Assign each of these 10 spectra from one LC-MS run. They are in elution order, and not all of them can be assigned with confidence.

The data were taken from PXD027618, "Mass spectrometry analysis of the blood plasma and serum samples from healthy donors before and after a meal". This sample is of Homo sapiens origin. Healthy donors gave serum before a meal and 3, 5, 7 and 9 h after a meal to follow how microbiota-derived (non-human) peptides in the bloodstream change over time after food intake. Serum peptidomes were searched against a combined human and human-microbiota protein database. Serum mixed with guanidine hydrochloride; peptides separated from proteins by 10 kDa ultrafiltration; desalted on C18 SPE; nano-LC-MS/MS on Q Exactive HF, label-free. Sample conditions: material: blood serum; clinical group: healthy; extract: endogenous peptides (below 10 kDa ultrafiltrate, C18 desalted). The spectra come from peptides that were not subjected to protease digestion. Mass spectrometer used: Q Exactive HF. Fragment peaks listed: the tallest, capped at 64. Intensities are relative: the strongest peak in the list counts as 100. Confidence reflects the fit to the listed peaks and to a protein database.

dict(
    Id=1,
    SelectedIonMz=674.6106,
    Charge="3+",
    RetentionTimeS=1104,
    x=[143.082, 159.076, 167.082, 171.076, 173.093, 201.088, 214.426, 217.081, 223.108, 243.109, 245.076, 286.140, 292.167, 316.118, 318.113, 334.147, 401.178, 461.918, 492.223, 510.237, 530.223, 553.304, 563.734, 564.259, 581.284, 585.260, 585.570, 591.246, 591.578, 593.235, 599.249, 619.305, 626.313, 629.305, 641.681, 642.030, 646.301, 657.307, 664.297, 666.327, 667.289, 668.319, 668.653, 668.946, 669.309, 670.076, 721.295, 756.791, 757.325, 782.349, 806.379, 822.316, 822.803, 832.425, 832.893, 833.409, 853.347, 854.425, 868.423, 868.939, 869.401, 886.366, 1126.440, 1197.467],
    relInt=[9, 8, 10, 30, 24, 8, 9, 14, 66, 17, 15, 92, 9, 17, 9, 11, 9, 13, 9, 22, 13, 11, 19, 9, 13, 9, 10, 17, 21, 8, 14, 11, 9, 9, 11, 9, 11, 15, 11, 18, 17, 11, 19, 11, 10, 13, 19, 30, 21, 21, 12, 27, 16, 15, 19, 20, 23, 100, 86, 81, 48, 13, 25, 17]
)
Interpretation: SYKMADEAGSEADHEGTHS (high, 99%)
Monoisotopic mass: 2020.8069 Da; Protein: Fibrinogen alpha chain (FGA, P02671); Neutral mass: 2020.810 Da
Annotation:
m/z 243.109: y2
m/z 401.178: y4
m/z 530.223: y5
m/z 667.289: y6
m/z 334.147: y6++
m/z 853.347: y8
m/z 1126.440: y11
m/z 563.734: y11++
m/z 1197.467: y12
m/z 599.249: y12++
m/z 756.791: y15++
m/z 822.316: y16++
m/z 886.366: y17++
m/z 591.246: y17+++
m/z 510.237: b4
m/z 581.284: b5
m/z 492.223: b4-H2O
m/z 564.259: b5-NH3
m/z 223.108: a2
m/z 668.946: precursor-NH3+++
m/z 318.113: internal MAD
m/z 591.578: y17+++ isotope

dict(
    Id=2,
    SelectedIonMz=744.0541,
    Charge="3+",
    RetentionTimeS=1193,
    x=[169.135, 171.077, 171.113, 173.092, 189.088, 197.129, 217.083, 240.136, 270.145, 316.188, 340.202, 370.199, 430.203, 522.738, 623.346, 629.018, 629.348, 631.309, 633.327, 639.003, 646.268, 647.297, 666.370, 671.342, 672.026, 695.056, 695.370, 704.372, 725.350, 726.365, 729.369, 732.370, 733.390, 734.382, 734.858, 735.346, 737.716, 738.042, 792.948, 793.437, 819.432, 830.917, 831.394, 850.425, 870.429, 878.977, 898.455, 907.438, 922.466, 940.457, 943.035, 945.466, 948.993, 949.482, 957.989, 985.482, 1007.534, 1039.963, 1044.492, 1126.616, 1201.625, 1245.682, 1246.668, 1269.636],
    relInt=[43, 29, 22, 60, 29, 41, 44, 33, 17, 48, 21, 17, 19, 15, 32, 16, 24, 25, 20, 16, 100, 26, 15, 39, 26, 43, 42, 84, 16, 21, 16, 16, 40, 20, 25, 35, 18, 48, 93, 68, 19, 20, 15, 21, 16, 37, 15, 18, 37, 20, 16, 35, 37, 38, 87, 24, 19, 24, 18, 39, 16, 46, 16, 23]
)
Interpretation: SEEKGDPNKPSGFRSVKAPVT (fairly high, 90%)
Monoisotopic mass: 2229.1390 Da; Protein: PDZ and LIM domain protein 1 (PDLIM1, O00151); Neutral mass: 2229.140 Da
Annotation:
m/z 316.188: y3
m/z 1245.682: y12
m/z 623.346: y12++
m/z 792.948: y15++
m/z 878.977: y17++
m/z 943.035: y18++
m/z 629.018: y18+++
m/z 1007.534: y19++
m/z 672.026: y19+++
m/z 217.083: b2
m/z 646.268: b6
m/z 922.466: b17++
m/z 957.989: b18++
m/z 948.993: b18-H2O++
m/z 949.482: b18-NH3++
m/z 189.088: a2
m/z 738.042: precursor-H2O+++
m/z 629.348: y18+++ isotope

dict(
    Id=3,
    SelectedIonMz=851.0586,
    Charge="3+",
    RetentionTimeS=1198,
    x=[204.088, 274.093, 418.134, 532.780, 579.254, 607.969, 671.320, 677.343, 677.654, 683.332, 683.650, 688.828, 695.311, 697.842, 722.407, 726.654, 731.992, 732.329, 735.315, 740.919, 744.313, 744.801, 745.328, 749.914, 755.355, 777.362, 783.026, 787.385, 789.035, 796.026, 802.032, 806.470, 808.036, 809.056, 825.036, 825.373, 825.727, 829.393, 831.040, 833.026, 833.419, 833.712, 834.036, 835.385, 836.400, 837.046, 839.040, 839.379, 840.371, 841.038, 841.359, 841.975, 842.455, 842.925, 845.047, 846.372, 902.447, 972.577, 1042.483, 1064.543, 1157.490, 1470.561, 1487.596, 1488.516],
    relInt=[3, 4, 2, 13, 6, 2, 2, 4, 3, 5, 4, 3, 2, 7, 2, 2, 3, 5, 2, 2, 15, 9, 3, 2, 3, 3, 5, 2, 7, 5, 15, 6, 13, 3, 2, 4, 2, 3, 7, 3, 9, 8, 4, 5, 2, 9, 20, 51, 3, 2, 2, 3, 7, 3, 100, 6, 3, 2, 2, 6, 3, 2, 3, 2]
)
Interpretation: GEGMEPERRDSQDGSSYRRPLE (low, 60%)
Neutral mass: 2550.154 Da
Annotation:
m/z 1064.543: y9
m/z 532.780: y9++
m/z 697.842: y12++
m/z 755.355: y13++
m/z 789.035: y20+++
m/z 1042.483: b9
m/z 1157.490: b10
m/z 579.254: b10++
m/z 1487.596: b13
m/z 744.313: b13++
m/z 688.828: y12-H2O++
m/z 902.447: y15-H2O++
m/z 735.315: b13-H2O++
m/z 845.047: precursor-H2O+++

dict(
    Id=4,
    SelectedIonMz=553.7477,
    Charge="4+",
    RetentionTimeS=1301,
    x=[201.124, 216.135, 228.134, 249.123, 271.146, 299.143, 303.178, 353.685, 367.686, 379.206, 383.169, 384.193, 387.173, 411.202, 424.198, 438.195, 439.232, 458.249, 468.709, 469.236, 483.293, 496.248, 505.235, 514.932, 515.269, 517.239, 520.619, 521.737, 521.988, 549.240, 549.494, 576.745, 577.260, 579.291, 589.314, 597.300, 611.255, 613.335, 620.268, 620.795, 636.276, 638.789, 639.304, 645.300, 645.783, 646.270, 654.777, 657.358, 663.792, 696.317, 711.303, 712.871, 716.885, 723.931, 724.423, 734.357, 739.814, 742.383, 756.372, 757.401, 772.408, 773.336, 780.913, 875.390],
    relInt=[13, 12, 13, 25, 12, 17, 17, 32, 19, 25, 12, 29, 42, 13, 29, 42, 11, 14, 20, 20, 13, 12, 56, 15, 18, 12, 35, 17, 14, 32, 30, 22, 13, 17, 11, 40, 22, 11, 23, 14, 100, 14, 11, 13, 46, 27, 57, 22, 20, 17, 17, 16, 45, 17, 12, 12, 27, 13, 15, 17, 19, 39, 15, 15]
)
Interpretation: (pyro)-QRDLTHSDSESSLHMSDRQ (high, 99%)
Monoisotopic mass: 2210.9611 Da; Protein: Stromal interaction molecule 1 (STIM1, Q13586); Neutral mass: 2210.962 Da
Annotation:
m/z 303.178: y2
m/z 505.235: y4
m/z 636.276: y5
m/z 773.336: y6
m/z 387.173: y6++
m/z 638.789: y11++
m/z 739.814: y13++
m/z 383.169: b3
m/z 496.248: b4
m/z 597.300: b5
m/z 734.357: b6
m/z 367.686: b6++
m/z 411.202: b7++
m/z 468.709: b8++
m/z 576.745: b10++
m/z 620.268: b11++
m/z 663.792: b12++
m/z 521.737: y9-H2O++
m/z 579.291: b5-H2O
m/z 611.255: b11-H2O++
m/z 654.777: b12-H2O++
m/z 549.240: precursor-H2O++++
m/z 549.494: precursor-NH3++++
m/z 201.124: internal SL
m/z 439.232: internal LTHS

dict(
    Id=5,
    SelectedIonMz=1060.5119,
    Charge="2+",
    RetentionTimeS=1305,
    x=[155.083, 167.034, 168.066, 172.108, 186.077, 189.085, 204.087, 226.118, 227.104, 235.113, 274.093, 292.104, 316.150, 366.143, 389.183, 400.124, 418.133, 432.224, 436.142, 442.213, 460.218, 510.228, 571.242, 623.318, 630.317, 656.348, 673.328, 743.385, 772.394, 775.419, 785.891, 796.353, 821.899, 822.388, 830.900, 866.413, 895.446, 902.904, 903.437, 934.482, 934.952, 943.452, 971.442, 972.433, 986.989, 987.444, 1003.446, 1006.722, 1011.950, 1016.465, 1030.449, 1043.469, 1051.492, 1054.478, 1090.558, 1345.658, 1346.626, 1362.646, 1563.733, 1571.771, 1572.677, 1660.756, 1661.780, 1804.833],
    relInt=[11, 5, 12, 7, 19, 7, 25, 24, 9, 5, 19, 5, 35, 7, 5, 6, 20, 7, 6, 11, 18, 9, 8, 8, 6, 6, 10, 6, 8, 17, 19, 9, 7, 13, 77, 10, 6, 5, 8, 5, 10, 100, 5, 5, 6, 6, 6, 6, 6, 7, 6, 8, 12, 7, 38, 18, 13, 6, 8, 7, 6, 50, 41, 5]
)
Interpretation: FSPGAPGGSGSQPNQKLGHPEA (fairly high, 90%)
Monoisotopic mass: 2119.0083 Da; Protein: Zyxin (ZYX, Q15942); Neutral mass: 2119.009 Da
Annotation:
m/z 316.150: y3
m/z 510.228: y5
m/z 623.318: y6
m/z 1090.558: y10
m/z 1362.646: y13
m/z 1563.733: y16
m/z 830.900: y17++
m/z 866.413: y18++
m/z 943.452: y20++
m/z 986.989: y21++
m/z 389.183: b4
m/z 460.218: b5
m/z 1030.449: b12
m/z 1804.833: b19
m/z 1345.658: y13-NH3
m/z 673.328: y13-NH3++
m/z 821.899: y17-H2O++
m/z 822.388: y17-NH3++
m/z 934.952: y20-NH3++
m/z 442.213: b5-H2O
m/z 432.224: a5
m/z 1051.492: precursor-H2O++
m/z 226.118: internal QP

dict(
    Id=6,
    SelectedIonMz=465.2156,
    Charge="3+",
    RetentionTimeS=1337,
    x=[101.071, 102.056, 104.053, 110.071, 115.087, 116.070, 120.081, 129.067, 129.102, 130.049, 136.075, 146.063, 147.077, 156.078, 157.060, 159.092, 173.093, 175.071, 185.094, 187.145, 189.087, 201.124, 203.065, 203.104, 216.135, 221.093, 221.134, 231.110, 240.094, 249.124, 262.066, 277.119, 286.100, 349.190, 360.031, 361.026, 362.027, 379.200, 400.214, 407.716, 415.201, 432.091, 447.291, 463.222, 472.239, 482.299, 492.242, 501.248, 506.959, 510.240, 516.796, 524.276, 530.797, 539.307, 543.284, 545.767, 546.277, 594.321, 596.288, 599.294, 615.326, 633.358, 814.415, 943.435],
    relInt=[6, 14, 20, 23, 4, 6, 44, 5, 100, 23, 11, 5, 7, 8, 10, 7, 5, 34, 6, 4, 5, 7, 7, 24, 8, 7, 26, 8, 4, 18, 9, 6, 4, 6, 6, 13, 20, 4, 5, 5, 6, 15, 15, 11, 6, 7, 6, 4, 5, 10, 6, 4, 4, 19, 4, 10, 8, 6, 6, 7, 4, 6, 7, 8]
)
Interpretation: DSTFESKSYKMA (high, 99%)
Monoisotopic mass: 1392.6231 Da; Protein: Fibrinogen alpha chain (FGA, P02671); Neutral mass: 1392.625 Da
Annotation:
m/z 221.093: y2
m/z 349.190: y3
m/z 599.294: y5
m/z 814.415: y7
m/z 407.716: y7++
m/z 472.239: y8++
m/z 545.767: y9++
m/z 596.288: y10++
m/z 203.065: b2
m/z 463.222: y8-H2O++
m/z 286.100: b3-H2O
m/z 175.071: a2
m/z 379.200: internal KSY
m/z 510.240: internal SYKM
m/z 102.056: E immonium
m/z 104.053: M immonium
m/z 120.081: F immonium
m/z 136.075: Y immonium

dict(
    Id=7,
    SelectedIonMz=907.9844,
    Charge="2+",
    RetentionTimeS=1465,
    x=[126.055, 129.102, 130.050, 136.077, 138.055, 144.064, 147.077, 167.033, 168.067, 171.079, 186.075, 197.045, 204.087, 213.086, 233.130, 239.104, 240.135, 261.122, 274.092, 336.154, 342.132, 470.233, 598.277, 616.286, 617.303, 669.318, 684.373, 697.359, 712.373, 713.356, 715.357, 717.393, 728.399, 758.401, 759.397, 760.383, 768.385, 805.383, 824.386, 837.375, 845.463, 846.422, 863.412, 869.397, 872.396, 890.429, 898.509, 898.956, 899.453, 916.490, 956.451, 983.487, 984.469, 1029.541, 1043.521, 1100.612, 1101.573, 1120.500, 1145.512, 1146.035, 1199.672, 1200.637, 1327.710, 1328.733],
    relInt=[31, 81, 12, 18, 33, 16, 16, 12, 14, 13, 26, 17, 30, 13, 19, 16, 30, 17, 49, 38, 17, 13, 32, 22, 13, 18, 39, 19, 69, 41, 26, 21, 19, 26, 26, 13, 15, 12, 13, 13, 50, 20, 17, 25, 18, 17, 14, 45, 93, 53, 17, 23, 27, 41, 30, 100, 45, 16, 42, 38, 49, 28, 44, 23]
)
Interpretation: ETEKQVALAQGRAETLA (fairly high, 90%)
Monoisotopic mass: 1813.9534 Da; Protein: FH1/FH2 domain-containing protein 1 (FHOD1, Q9Y613); Neutral mass: 1813.954 Da
Annotation:
m/z 717.393: y7
m/z 845.463: y8
m/z 916.490: y9
m/z 1100.612: y11
m/z 1199.672: y12
m/z 1327.710: y13
m/z 616.286: b5
m/z 715.357: b6
m/z 213.086: b2-H2O
m/z 342.132: b3-H2O
m/z 470.233: b4-H2O
m/z 598.277: b5-H2O
m/z 697.359: b6-H2O
m/z 768.385: b7-H2O
m/z 899.453: precursor-NH3++

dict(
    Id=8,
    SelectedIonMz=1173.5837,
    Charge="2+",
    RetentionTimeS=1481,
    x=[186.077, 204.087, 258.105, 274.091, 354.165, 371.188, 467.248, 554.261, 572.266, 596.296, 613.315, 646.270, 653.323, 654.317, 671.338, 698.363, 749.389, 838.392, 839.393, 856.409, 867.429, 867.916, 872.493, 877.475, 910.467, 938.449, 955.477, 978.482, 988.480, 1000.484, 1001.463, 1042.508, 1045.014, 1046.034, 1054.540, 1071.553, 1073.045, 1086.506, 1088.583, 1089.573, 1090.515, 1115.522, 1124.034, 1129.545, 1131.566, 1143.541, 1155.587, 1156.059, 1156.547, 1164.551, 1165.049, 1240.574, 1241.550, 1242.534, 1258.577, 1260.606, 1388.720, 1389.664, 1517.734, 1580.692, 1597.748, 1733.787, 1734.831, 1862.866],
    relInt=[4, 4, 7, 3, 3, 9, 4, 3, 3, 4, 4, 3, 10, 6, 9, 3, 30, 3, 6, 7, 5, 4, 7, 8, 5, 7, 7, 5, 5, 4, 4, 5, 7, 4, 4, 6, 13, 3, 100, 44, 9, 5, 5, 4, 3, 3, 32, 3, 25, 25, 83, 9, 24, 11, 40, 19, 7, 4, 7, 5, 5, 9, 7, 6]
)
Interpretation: QEILESEEKGDPNKPSGFRSV (fairly high, 90%)
Monoisotopic mass: 2345.1499 Da; Protein: PDZ and LIM domain protein 1 (PDLIM1, O00151); Neutral mass: 2345.153 Da
Annotation:
m/z 749.389: y7
m/z 877.475: y8
m/z 1088.583: y10
m/z 1260.606: y12
m/z 1388.720: y13
m/z 1517.734: y14
m/z 867.429: y16++
m/z 1862.866: y17
m/z 988.480: y18++
m/z 1045.014: y19++
m/z 258.105: b2
m/z 371.188: b3
m/z 613.315: b5
m/z 1086.506: b9
m/z 1143.541: b10
m/z 572.266: b10++
m/z 1258.577: b11
m/z 1597.748: b14
m/z 1071.553: y10-NH3
m/z 354.165: b3-NH3
m/z 467.248: b4-NH3
m/z 596.296: b5-NH3
m/z 1240.574: b11-H2O
m/z 1241.550: b11-NH3
m/z 839.393: b15-NH3++
m/z 1164.551: precursor-H2O++
m/z 1165.049: precursor-NH3++

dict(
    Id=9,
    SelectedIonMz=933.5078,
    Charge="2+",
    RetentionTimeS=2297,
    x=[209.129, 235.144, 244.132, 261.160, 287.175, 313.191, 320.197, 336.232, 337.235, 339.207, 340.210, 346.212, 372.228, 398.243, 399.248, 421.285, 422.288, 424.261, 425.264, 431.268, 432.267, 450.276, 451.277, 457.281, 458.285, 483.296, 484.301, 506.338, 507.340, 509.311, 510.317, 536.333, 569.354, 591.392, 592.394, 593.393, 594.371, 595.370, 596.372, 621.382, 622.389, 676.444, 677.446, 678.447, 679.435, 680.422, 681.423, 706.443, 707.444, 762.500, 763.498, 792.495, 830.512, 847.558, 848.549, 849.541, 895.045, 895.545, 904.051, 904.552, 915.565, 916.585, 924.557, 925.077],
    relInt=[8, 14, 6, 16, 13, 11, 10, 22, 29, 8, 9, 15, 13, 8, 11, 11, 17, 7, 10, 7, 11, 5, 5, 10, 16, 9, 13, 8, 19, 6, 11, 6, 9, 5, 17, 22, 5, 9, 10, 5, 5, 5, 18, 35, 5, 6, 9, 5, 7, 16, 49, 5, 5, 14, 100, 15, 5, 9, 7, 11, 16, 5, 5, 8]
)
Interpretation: NLQGQALEQAIISQKPQ (low, 60%)
Neutral mass: 1865.001 Da
Annotation:
m/z 244.132: y2
m/z 372.228: y3

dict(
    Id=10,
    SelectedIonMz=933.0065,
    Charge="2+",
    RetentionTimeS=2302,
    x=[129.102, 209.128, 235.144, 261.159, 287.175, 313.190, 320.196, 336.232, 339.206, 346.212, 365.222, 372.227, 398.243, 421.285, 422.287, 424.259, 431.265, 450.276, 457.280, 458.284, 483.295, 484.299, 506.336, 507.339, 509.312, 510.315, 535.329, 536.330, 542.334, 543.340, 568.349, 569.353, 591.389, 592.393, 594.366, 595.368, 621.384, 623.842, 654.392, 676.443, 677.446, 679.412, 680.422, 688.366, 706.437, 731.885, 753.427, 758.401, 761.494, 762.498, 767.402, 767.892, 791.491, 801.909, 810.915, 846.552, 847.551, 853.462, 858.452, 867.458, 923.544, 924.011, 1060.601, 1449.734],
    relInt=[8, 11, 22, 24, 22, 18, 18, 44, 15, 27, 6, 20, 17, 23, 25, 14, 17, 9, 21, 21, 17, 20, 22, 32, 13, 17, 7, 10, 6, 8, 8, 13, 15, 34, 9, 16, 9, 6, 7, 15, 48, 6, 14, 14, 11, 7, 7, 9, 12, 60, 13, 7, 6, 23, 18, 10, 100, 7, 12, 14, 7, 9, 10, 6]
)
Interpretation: SSKITHRIHWESASLL (fairly high, 90%)
Monoisotopic mass: 1863.9955 Da; Protein: Complement C3 (C3, P01024); Neutral mass: 1863.998 Da
Annotation:
m/z 923.544: b8
m/z 1060.601: b9
m/z 623.842: b10++
m/z 688.366: b11++
m/z 731.885: b12++
m/z 767.402: b13++
m/z 810.915: b14++
m/z 867.458: b15++
m/z 398.243: b4-H2O
m/z 758.401: b13-H2O++
m/z 801.909: b14-H2O++
m/z 858.452: b15-H2O++
m/z 924.011: precursor-H2O++